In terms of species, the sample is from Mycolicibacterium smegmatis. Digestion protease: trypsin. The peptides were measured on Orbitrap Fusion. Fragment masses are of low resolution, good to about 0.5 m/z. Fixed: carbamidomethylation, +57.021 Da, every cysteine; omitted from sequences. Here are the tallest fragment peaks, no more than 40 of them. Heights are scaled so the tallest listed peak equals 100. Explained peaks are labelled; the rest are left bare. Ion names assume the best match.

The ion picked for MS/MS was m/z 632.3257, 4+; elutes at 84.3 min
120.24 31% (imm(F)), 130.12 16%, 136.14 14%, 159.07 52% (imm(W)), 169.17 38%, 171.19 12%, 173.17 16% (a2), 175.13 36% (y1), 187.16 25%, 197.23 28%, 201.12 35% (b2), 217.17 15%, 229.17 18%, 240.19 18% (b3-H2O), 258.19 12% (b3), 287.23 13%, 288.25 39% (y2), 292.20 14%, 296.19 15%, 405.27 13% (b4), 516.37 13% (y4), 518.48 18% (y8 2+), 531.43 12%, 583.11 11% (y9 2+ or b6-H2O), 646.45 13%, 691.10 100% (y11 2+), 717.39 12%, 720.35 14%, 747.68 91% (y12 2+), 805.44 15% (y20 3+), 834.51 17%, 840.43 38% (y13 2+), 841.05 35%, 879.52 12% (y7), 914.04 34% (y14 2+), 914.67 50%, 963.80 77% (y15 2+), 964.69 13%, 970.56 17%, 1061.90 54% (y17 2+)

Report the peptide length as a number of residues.
Residue count: 21.

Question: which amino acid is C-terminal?
R (arginine).

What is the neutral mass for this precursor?
Mass (neutral) 2525.274 Da, computed as (m/z − 1.00728) × 4.

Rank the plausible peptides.
1) LSGM(+15.99)PVVFWLDTERPHEVELR (0.99)

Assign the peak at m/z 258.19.
The ion observed at m/z 258.19 is b3. It represents the first 3 residues (LSG), charge 1+.

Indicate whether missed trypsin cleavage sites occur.
No.